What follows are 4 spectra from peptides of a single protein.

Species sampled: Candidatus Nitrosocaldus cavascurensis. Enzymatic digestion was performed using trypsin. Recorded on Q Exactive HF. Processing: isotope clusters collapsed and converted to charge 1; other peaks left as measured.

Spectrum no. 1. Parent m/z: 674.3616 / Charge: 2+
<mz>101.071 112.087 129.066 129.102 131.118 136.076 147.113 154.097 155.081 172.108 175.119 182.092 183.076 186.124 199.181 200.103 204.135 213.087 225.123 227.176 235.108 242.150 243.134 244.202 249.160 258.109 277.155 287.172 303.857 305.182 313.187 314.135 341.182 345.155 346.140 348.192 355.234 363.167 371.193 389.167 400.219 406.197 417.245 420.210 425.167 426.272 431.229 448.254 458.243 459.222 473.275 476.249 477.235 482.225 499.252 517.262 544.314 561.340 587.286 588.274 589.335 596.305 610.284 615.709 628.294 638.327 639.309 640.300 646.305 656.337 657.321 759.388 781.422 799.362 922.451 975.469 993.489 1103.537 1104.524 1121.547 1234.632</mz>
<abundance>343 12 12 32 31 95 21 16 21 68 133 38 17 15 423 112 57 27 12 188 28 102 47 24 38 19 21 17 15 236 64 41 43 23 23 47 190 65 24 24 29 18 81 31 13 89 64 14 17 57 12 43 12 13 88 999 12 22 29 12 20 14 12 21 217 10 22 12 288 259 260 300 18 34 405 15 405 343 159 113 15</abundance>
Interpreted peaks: 147.113 y1; 204.135 y2; 305.182 y3; 420.210 y4; 517.262 y5; 646.305 y6; 759.388 y7; 922.451 y8; 993.489 y9; 1121.547 y10; 1234.632 y11; 227.176 b2; 355.234 b3; 426.272 b4; 589.335 b5; 129.102 y1-H2O; 186.124 y2-H2O; 287.172 y3-H2O; 499.252 y5-H2O; 628.294 y6-H2O; 371.193 y7-H2O 2+; 1103.537 y10-H2O; 1104.524 y10-NH3; 199.181 a2; 561.340 a5; 172.108 int QA-CO; 200.103 int QA; 213.087 int PD; 225.123 int IE-H2O; 235.108 int AY; 242.150 int LQ; 243.134 int IE; 249.160 int YI-CO; 277.155 int YI; 313.187 int LQA; 314.135 int PDT; 348.192 int AYI; 363.167 int QAY; 406.197 int YIE; 476.249 int LQAY; 477.235 int AYIE; 101.071 imm. Q; 136.076 imm. Y
Best hit: LLQAYIEPDTGK - secure, 99%

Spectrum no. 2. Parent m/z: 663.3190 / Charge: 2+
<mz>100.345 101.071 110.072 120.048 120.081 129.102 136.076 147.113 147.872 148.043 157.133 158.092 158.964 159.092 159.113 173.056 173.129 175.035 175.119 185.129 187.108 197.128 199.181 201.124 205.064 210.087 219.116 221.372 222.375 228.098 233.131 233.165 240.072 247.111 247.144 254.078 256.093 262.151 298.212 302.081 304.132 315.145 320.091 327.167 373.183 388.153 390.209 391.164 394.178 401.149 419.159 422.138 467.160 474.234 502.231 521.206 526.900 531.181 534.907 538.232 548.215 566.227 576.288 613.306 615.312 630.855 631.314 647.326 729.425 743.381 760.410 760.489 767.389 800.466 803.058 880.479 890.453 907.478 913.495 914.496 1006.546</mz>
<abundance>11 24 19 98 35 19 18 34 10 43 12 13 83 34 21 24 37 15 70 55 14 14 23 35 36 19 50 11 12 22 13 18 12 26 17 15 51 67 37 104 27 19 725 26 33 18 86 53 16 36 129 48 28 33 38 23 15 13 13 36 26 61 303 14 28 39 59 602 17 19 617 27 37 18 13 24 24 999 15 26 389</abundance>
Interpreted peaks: 175.119 y1; 262.151 y2; 390.209 y3; 576.288 y4; 647.326 y5; 760.410 y6; 907.478 y7; 1006.546 y8; 173.056 b2; 320.091 b3; 419.159 b4; 566.227 b5; 158.092 y1-NH3; 373.183 y3-NH3; 743.381 y6-NH3; 890.453 y7-NH3; 256.093 b3-CH4SO; 302.081 b3-H2O; 401.149 b4-H2O; 502.231 b5-CH4SO; 548.215 b5-H2O; 615.312 b6-CH4SO; 391.164 a4; 538.232 a5; 157.133 int IA-CO; 185.129 int IA; 205.064 int GM(ox); 219.116 int M(ox)V-CO; 247.111 int M(ox)V; 247.144 int VF; 304.132 int GM(ox)V; 315.145 int WQ; 394.178 int M(ox)VF; 101.071 imm. Q; 120.081 imm. F; 159.092 imm. W
Best hit: DGM(ox)VFIAWQSR - secure, 99%

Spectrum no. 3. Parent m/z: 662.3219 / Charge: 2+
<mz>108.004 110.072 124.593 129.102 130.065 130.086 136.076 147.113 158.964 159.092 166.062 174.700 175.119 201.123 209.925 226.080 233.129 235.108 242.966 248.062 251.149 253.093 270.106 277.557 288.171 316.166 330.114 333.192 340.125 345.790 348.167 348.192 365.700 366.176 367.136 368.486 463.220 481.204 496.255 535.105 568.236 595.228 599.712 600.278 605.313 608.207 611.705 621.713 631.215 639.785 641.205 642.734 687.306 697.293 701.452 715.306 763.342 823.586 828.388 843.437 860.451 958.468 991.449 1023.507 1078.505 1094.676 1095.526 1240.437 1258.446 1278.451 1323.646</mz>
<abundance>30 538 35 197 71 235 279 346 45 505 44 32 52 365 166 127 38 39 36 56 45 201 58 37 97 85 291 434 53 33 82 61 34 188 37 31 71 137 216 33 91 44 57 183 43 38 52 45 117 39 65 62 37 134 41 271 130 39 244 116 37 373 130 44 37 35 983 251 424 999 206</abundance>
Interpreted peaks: 147.113 y1; 333.192 y2; 496.255 y3; 843.437 y6; 958.468 y7; 1095.526 y8; 366.176 b3; 481.204 b4; 568.236 b5; 715.306 b6; 828.388 b7; 991.449 b8; 129.102 y1-H2O; 130.086 y1-NH3; 316.166 y2-NH3; 1078.505 y8-NH3; 348.167 b3-H2O; 697.293 b6-H2O; 201.123 a2; 687.306 a6; 235.108 int SF; 251.149 int IH; 253.093 int HD; 340.125 int HDS; 348.192 int SFI; 463.220 int DSFI; 110.072 imm. H; 136.076 imm. Y; 159.092 imm. W
Best hit: DIHDSFIYWK - secure, 99%

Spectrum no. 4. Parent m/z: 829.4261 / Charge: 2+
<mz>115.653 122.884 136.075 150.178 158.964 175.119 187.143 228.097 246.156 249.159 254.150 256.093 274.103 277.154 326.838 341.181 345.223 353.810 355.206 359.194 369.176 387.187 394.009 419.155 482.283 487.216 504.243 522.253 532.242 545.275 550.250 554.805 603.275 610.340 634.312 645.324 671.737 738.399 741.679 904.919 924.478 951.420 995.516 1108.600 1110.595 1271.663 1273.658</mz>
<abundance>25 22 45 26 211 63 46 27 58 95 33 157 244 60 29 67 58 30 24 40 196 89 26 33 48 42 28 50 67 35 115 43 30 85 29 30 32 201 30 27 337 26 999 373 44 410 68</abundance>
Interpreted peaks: 175.119 y1; 246.156 y2; 345.223 y3; 482.283 y4; 610.340 y5; 738.399 y6; 924.478 y7; 995.516 y8; 1108.600 y9; 554.805 y9 2+; 1271.663 y10; 274.103 b3; 387.187 b4; 550.250 b5; 256.093 b3-H2O; 369.176 b4-H2O; 532.242 b5-H2O; 645.324 b6-H2O; 359.194 a4; 522.253 a5; 249.159 int IY-CO; 277.154 int IY; 136.075 imm. Y
Best hit: DGTIYIAWQQHVAR - secure, 99%

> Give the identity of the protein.
Putative adhesin (NCAV_1344, A0A2K5AS86).

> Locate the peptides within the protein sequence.
DGTIYIAWQQHVAR (128-141), DGMVFIAWQSR (510-520), DIHDSFIYWK (836-845), LLQAYIEPDTGK (883-894).

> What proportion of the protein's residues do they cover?
Sequence coverage is 5% (47 of 1032 residues).